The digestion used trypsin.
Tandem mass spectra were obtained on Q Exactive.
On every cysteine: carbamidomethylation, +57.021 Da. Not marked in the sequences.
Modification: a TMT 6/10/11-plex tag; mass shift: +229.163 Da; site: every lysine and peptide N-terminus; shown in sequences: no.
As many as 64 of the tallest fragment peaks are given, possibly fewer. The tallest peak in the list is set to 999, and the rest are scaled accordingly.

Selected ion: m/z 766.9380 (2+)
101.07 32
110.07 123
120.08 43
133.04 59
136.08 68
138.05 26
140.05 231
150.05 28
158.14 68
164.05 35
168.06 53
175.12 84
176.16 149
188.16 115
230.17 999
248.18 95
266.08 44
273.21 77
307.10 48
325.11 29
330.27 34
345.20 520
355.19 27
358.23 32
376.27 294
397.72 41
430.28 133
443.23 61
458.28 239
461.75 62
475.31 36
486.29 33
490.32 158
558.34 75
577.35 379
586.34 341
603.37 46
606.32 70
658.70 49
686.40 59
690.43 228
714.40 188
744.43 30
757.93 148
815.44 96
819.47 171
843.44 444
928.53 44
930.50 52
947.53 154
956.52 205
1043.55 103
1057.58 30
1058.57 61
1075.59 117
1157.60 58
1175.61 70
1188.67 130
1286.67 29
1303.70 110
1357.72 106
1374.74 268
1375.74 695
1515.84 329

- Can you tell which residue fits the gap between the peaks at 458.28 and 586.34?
  The two peaks differ by 128.06; this matches glutamine (Q), residue mass 128.06.

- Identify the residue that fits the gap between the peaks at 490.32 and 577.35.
  Between the peaks lies a gap of 87.03, matching serine (S), for which the residue mass is 87.03.

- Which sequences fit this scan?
  DLQQEISNK
Estimated confidence: almost certain, 99%
Other contenders: nothing close

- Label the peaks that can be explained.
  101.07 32 immonium Q
110.07 123 unassigned
120.08 43 unassigned
133.04 59 unassigned
136.08 68 unassigned
138.05 26 unassigned
140.05 231 unassigned
150.05 28 unassigned
158.14 68 unassigned
164.05 35 unassigned
168.06 53 unassigned
175.12 84 unassigned
176.16 149 unassigned
188.16 115 unassigned
230.17 999 whole tag
248.18 95 unassigned
266.08 44 unassigned
273.21 77 unassigned
307.10 48 unassigned
325.11 29 unassigned
330.27 34 unassigned
345.20 520 b1
355.19 27 unassigned
358.23 32 unassigned
376.27 294 y1
397.72 41 unassigned
430.28 133 a2
443.23 61 unassigned
458.28 239 b2
461.75 62 unassigned
475.31 36 unassigned
486.29 33 unassigned
490.32 158 y2
558.34 75 a3
577.35 379 y3
586.34 341 b3
603.37 46 unassigned
606.32 70 unassigned
658.70 49 unassigned
686.40 59 a4
690.43 228 y4
714.40 188 b4
744.43 30 unassigned
757.93 148 p-18^2+
815.44 96 a5
819.47 171 y5
843.44 444 b5
928.53 44 a6
930.50 52 y6-17
947.53 154 y6
956.52 205 b6
1043.55 103 b7
1057.58 30 y7-18
1058.57 61 y7-17
1075.59 117 y7
1157.60 58 b8
1175.61 70 unassigned
1188.67 130 y8
1286.67 29 unassigned
1303.70 110 unassigned
1357.72 106 unassigned
1374.74 268 unassigned
1375.74 695 unassigned
1515.84 329 unassigned

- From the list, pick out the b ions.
  b1, b2, b3, b4, b5, b6, b7 and b8.

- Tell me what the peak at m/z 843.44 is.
  mz=843.44; ion=b5; description=the first 5 residues (DLQQE), charge 1+

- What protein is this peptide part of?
  Uncharacterized protein (NEMVEDRAFT_v1g221291, A7T2A8), residues 656 to 664.

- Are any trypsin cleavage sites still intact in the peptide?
  No missed sites.